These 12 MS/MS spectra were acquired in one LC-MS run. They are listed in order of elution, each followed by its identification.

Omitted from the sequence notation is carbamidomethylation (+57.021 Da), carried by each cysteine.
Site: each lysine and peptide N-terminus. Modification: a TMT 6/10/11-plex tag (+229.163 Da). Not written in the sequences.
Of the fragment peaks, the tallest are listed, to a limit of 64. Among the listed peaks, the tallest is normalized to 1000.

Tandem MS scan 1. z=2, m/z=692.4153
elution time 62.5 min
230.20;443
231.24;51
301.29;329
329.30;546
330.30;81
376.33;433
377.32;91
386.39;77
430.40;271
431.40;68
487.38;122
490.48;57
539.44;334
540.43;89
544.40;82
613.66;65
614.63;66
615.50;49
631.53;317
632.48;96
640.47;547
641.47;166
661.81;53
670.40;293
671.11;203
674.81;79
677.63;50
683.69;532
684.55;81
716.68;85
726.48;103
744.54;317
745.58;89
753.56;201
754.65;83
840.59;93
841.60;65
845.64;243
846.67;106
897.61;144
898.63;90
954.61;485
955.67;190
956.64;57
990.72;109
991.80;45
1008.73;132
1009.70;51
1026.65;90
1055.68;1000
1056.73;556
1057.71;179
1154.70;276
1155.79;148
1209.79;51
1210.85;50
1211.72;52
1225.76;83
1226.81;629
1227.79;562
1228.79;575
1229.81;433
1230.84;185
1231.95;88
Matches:
- VTGGSITYK, 0.99
Precursor mass error: -1.1 ppm
Cleavages seen: 8 of 8
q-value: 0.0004
Taxon: Synechococcus elongatus
Assignments: y8+ at 1055.68, y8+ M+1 at 1056.73, y3+ at 640.47, b1+ at 329.30, p-H2O++ at 683.69, y7+ at 954.61, y1+ at 376.33, y2+ at 539.44, a1+ at 301.29, b5+ at 631.53, b6+ at 744.54, b2+ at 430.40, b7+ at 845.64, y4+ at 753.56, y7+ M+1 at 955.67, y3+ M+1 at 641.47, y6+ at 897.61, b8+ at 1008.73, b3+ at 487.38, b8-H2O+ at 990.72, b7+ M+1 at 846.67, b6-H2O+ at 726.48, b5+ M+1 at 632.48, y5+ at 840.59, y6+ M+1 at 898.63, y2+ M+1 at 540.43, b6+ M+1 at 745.58, y4+ M+1 at 754.65, b4+ at 544.40, b2+ M+1 at 431.40, y5+ M+1 at 841.60, b8+ M+1 at 1009.70, b8-H2O+ M+1 at 991.80

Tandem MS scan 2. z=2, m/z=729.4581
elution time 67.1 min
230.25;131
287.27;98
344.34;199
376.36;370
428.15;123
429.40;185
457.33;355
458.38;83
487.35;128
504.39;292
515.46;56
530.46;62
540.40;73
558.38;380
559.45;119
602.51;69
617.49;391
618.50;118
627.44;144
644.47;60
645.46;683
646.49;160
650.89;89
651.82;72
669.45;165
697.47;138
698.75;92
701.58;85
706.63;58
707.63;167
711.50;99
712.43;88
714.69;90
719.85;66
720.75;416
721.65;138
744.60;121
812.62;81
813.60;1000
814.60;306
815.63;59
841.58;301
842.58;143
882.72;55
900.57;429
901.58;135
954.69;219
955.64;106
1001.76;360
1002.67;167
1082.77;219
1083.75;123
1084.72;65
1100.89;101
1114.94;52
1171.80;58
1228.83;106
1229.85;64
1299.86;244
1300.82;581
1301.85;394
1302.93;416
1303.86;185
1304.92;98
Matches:
- GGLTSPVLQK, 0.99
Precursor mass error: -0.2 ppm
Cleavages seen: 8 of 9
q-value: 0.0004
Taxon: Synechococcus elongatus
Assignments: y5+ at 813.60, b5+ at 645.46, y6+ at 900.57, p-H2O++ at 720.75, y3+ at 617.49, b4+ at 558.38, y1+ at 376.36, y7+ at 1001.76, b3+ at 457.33, y5+ M+1 at 814.60, b7+ at 841.58, y2+ at 504.39, b8+ at 954.69, b9+ at 1082.77, b2+ at 344.34, a3+ at 429.40, y7+ M+1 at 1002.67, b5+ M+1 at 646.49, b5-H2O+ at 627.44, b7+ M+1 at 842.58, y6+ M+1 at 901.58, y2-NH3+ at 487.35, b9+ M+1 at 1083.75, b4+ M+1 at 559.45, y3+ M+1 at 618.50, b8+ M+1 at 955.64, b1+ at 287.27, b3+ M+1 at 458.38, b4-H2O+ at 540.40, a4+ at 530.46, y9+ at 1171.80, y6-H2O+ at 882.72, y8+ at 1114.94

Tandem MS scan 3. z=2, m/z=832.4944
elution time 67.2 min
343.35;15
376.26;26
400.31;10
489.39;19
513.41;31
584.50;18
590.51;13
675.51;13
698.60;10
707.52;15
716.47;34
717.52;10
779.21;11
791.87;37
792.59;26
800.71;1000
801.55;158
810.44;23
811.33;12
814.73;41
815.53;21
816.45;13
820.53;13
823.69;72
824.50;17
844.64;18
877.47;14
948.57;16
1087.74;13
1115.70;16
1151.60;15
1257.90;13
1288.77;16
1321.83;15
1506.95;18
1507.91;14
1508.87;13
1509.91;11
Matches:
- IGIANQTTM[+15.9949]LK, 0.90
Precursor mass error: -0.1 ppm
Cleavages seen: 3 of 10
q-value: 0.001
Taxon: Synechococcus elongatus
Assignments: p-H2O++ at 823.69, b3+ at 513.41, y1+ at 376.26, y2+ at 489.39, b10+ at 1288.77

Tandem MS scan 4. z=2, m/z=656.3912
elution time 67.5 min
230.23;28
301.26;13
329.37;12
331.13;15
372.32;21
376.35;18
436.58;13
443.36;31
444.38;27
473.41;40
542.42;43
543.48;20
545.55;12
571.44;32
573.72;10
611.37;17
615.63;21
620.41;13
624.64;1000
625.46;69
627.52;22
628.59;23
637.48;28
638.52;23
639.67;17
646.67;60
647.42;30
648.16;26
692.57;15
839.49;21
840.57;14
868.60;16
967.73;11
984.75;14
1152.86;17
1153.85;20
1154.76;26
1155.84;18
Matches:
- TITFM[+15.9949]PK, 0.90
Precursor mass error: +0.3 ppm
Cleavages seen: 3 of 6
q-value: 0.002
Assignments: y2+ at 473.41, b5+ at 839.49, y1+ at 376.35, b5+ M+1 at 840.57, y3+ at 620.41

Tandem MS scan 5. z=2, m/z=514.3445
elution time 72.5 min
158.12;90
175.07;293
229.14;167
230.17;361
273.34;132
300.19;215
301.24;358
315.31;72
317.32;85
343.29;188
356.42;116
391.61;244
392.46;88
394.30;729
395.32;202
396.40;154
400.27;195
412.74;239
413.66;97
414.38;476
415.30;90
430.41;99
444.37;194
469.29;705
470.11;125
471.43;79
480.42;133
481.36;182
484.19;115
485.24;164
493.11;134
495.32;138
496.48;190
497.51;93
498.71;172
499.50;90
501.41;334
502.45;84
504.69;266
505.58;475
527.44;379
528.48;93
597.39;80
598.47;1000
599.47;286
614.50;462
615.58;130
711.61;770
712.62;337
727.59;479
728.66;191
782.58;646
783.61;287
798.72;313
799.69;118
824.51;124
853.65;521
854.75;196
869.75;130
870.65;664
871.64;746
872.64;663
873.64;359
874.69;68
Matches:
- ALLAIAAR, 0.99
Precursor mass error: -0.8 ppm
Cleavages seen: 7 of 7
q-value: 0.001
Taxon: Synechococcus elongatus
Assignments: b4+ at 598.47, b5+ at 711.61, b6+ at 782.58, b7+ at 853.65, y7+ at 727.59, b2+ at 414.38, p-H2O++ at 505.58, y6+ at 614.50, b3+ at 527.44, b1+ at 301.24, b5+ M+1 at 712.62, y5+ at 501.41, y1+ at 175.07, b6+ M+1 at 783.61, b4+ M+1 at 599.47, b7+ M+1 at 854.75, y7+ M+1 at 728.66, a1+ at 273.34, y6+ M+1 at 615.58, y4+ at 430.41, b3+ M+1 at 528.48, b2+ M+1 at 415.30, y1-NH3+ at 158.12, y3+ at 317.32, y5+ M+1 at 502.45, y6-NH3+ at 597.39

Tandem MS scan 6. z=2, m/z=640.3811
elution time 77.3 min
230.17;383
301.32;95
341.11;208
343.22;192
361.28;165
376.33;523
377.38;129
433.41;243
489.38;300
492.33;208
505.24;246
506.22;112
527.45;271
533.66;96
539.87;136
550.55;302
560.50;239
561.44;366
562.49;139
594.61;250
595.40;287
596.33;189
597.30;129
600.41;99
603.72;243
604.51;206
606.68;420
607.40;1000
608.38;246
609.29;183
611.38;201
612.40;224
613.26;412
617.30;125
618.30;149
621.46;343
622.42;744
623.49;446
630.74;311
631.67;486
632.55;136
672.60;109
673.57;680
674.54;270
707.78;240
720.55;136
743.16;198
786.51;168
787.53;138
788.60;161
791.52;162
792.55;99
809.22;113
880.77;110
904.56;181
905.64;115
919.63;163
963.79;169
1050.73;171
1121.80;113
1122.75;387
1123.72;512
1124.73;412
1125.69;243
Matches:
- MMDIALK, 0.99
Precursor mass error: +2.4 ppm
Cleavages seen: 6 of 6
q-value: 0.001
Taxon: Synechococcus elongatus
Assignments: b3+ at 607.40, y4+ at 673.57, y1+ at 376.33, p-H2O++ at 631.67, y2+ at 489.38, y4+ M+1 at 674.54, b3+ M+1 at 608.38, y3+ at 560.50, b2+ at 492.33, b6+ at 904.56, b1+ at 361.28, y6+ at 919.63, b5+ at 791.52, y5+ at 788.60, b4+ at 720.55, y1+ M+1 at 377.38, b6+ M+1 at 905.64, b5+ M+1 at 792.55

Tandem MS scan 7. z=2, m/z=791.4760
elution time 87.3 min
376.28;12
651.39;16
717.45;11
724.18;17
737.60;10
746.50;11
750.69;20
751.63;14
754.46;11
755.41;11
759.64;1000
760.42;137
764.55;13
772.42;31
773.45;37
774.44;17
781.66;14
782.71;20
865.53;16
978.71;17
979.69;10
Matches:
- M[+15.9949]NILTLFQK, 0.90
Precursor mass error: +0.5 ppm
Cleavages seen: 3 of 8
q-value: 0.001
Assignments: y3+ at 651.39, y1+ at 376.28, b4+ at 717.45

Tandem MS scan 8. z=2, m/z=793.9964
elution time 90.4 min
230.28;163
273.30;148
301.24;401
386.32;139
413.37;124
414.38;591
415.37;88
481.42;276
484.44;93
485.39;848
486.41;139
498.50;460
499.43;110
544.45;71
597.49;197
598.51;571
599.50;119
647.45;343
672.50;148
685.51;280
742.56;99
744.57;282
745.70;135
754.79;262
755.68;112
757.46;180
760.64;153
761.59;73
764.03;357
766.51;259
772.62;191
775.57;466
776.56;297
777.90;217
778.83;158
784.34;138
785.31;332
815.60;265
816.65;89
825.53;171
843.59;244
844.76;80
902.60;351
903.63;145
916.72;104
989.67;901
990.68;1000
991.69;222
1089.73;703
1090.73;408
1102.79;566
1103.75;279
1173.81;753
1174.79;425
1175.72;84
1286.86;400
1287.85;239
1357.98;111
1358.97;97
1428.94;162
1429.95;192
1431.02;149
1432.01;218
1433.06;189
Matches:
- AIALSSAFVPLIR, 0.99
Precursor mass error: +1.5 ppm
Cleavages seen: 9 of 12
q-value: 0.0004
Assignments: b8+ at 990.68, y9+ at 989.67, b3+ at 485.39, y11+ at 1173.81, b9+ at 1089.73, b2+ at 414.38, b4+ at 598.51, y10+ at 1102.79, y4+ at 498.50, y11+ M+1 at 1174.79, b9+ M+1 at 1090.73, b1+ at 301.24, y12+ at 1286.86, y8+ at 902.60, p-H2O++ at 785.31, y6+ at 744.57, b5+ at 685.51, y10+ M+1 at 1103.75, y4-NH3+ at 481.42, y7+ at 815.60, b7+ at 843.59, y12+ M+1 at 1287.85, b8+ M+1 at 991.69, y5+ at 597.49, b6+ at 772.62, b7-H2O+ at 825.53, a1+ at 273.30, y8+ M+1 at 903.63, a2+ at 386.32, b3+ M+1 at 486.41, y6+ M+1 at 745.70, b4+ M+1 at 599.50, y4+ M+1 at 499.43, y7+ M+1 at 816.65, b2+ M+1 at 415.37, b7+ M+1 at 844.76

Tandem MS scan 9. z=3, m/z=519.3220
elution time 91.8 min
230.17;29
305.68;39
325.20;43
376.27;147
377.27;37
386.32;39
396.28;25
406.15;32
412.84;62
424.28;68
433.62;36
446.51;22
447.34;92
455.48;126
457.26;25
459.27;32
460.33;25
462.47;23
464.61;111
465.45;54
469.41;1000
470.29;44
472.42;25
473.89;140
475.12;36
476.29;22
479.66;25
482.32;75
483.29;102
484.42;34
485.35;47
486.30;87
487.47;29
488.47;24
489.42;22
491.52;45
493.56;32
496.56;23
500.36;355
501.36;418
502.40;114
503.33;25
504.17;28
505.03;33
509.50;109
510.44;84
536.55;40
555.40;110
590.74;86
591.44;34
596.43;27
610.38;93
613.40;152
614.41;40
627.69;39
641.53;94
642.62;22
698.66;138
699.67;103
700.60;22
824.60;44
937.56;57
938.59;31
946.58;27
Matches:
- FILETLYAK, 0.90
Precursor mass error: +0.9 ppm
Cleavages seen: 4 of 8
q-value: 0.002
Assignments: y1+ at 376.27, b6++ at 473.89, b7++ at 555.40, y3+ at 610.38, y2+ at 447.34, y8++ or b8++ at 590.74, y5++ at 412.84, y5+ at 824.60, b6+ at 946.58

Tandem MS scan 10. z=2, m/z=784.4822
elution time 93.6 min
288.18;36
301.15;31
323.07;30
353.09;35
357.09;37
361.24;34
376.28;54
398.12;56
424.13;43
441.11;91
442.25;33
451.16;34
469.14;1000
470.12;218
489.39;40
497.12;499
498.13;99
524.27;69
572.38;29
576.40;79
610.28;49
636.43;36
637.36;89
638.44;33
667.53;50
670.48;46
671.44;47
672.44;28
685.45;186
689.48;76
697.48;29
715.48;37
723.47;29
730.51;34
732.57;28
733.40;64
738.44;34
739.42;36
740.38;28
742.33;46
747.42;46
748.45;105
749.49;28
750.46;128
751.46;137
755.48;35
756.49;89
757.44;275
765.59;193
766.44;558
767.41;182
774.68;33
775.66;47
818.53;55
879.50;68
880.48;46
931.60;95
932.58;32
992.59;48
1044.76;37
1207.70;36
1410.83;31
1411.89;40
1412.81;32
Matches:
- MYILEISLK, 0.90
Precursor mass error: +2.4 ppm
Cleavages seen: 8 of 8
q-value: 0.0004
Assignments: b4+ at 750.46, y6+ at 931.60, b3+ at 637.36, y3+ at 576.40, y4+ at 689.48, b2+ at 524.27, b5+ at 879.50, y5+ at 818.53, y1+ at 376.28, b6+ at 992.59, p-H2O++ at 775.66, y4-H2O+ at 671.44, b5+ M+1 at 880.48, y2+ at 489.39, y7+ at 1044.76, y8+ at 1207.70, b1+ at 361.24, b3+ M+1 at 638.44, y6+ M+1 at 932.58, b4-H2O+ at 732.57

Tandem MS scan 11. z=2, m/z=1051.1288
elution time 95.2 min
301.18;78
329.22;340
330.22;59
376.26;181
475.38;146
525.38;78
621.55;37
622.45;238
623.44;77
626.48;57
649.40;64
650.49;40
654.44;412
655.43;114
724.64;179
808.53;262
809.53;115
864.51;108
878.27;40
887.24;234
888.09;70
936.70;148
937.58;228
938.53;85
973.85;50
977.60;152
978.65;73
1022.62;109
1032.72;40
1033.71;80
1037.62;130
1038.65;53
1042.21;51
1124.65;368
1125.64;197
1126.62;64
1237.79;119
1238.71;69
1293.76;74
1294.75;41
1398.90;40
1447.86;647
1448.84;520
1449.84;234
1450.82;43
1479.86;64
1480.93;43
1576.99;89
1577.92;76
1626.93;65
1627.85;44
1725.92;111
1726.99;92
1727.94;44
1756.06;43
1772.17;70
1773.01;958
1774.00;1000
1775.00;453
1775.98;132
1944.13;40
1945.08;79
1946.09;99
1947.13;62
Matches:
- VPVEPLLSTQWFVK, 0.99
Precursor mass error: +2.0 ppm
Cleavages seen: 11 of 13
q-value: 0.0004
Taxon: Synechococcus sp.
Assignments: y13+ M+1 at 1774.00, y13+ at 1773.01, y10+ at 1447.86, y10+ M+1 at 1448.84, b4+ at 654.44, y7+ at 1124.65, b1+ at 329.22, y4+ at 808.53, y3+ at 622.45, y13++ at 887.24, y7+ M+1 at 1125.64, y1+ at 376.26, y10++ at 724.64, b7+ at 977.60, y5+ at 936.70, y2+ at 475.38, y6+ at 1037.62, y8+ at 1237.79, y4+ M+1 at 809.53, b4+ M+1 at 655.43, b13+ at 1725.92, b6+ at 864.51, b13+ M+1 at 1726.99, y11+ at 1576.99, a1+ at 301.18, b3+ at 525.38, y3+ M+1 at 623.44, y11+ M+1 at 1577.92, b10+ at 1293.76, b7+ M+1 at 978.65, y8+ M+1 at 1238.71, b12+ at 1626.93, b11+ at 1479.86, a4+ at 626.48, y6+ M+1 at 1038.65, p-H2O++ at 1042.21, b12+ M+1 at 1627.85, b11+ M+1 at 1480.93, y13-NH3+ at 1756.06, b10+ M+1 at 1294.75

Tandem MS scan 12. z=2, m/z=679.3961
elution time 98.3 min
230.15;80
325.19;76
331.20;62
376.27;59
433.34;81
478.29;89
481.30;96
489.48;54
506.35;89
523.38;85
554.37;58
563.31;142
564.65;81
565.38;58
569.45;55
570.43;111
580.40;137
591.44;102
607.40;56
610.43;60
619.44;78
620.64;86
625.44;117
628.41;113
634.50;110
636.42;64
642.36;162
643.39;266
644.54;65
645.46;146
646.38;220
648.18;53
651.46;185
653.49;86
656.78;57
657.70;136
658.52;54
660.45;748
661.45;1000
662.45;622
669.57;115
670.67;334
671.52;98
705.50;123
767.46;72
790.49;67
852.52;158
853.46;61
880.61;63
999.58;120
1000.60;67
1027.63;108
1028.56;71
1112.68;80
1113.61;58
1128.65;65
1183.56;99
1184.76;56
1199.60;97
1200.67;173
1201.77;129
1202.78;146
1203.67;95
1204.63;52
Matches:
- TFLNFFLAR, 0.99
Precursor mass error: +1.4 ppm
Cleavages seen: 7 of 8
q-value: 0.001
Taxon: Synechococcus elongatus
Assignments: p-H2O++ at 670.67, b5+ at 852.52, a3+ at 563.31, b4+ at 705.50, b6+ at 999.58, y8+ at 1027.63, b3+ at 591.44, y4+ at 506.35, b2+ at 478.29, y5+ at 653.49, b7+ at 1112.68, y6+ at 767.46, y8+ M+1 at 1028.56, b6+ M+1 at 1000.60, y5-NH3+ at 636.42, y7+ at 880.61, b1+ at 331.20, b5+ M+1 at 853.46, b7+ M+1 at 1113.61, y4-NH3+ at 489.48

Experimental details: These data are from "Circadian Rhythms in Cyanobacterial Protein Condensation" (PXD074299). The sample analysed here came from Synechococcus elongatus PCC 7942 = FACHB-805. The sample: strain: PCC 7942; time: dusk; extract: soluble supernatant fraction. The digesting enzyme was trypsin. Tandem mass spectra were obtained on Orbitrap Fusion Lumos by means of CID fragmentation. The fragment scans are low resolution (about ±0.5 m/z).